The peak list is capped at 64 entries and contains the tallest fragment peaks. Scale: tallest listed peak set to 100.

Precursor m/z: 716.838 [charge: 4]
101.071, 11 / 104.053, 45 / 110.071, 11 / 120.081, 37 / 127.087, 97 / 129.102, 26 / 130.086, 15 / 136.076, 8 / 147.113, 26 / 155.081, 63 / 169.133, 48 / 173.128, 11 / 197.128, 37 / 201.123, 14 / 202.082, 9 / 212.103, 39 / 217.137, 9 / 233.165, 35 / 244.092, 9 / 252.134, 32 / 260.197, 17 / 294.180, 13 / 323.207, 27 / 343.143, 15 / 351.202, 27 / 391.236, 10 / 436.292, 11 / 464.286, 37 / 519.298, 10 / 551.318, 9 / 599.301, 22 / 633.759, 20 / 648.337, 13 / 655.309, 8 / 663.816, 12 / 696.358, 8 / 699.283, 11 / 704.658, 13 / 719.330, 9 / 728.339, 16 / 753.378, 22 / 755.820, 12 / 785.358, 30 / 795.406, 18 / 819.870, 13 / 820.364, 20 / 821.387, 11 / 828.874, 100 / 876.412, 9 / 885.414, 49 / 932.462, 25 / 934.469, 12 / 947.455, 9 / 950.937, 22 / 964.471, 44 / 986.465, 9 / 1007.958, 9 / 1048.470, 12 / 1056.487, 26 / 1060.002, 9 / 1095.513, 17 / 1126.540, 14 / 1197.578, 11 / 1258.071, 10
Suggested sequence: GPPVLSSDPNMLSNEEAGHHFEQMLK (prob. 0.95)
Mods: none
Molecular formula: C123H190N34O41S2
Share of listed intensity explained: 87%
Bond coverage: 22 of 25
Observed mass: 2863.323 Da
Order not fixed by the main ion series: G1-P2, S7-D8, G18-H19
Matched peaks:
y1 147.11
y2 260.20
y3 391.24
y4 519.30
y5 648.34
y6 795.41
y7 932.46
y9 1126.54
y10 1197.58
y11(2+) 663.82
y12(2+) 728.34
y13(2+) 785.36
y14(2+) 828.87
y15(2+) 885.41
y16(2+) 950.94
y17(2+) 1007.96
y18(2+) 1056.49
y18(3+) 704.66
b2 155.08
b3 252.13
b4 351.20
b5 464.29
b6 551.32
b8 753.38
b10 964.47
b11 1095.51
y1-H2O 129.10
y1-NH3 130.09
y11-NH3(2+) 655.31
y12-H2O(2+) 719.33
y14-H2O(2+) 819.87
y14-NH3(2+) 820.36
y15-H2O(2+) 876.41
a2 127.09
a4 323.21
a5 436.29
internal PV-CO 169.13
internal LS-CO 173.13
internal PV 197.13
internal LS 201.12
internal SN 202.08
internal PN 212.10
internal NE 244.09
internal PPV 294.18
internal PNM 343.14
internal PVLSSD 599.30
immonium Q 101.07
immonium M 104.05
immonium H 110.07
immonium F 120.08

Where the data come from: Biological source: Homo sapiens. Conditions of this sample: material: ejaculated spermatozoa. Fragmentation mode: HCD.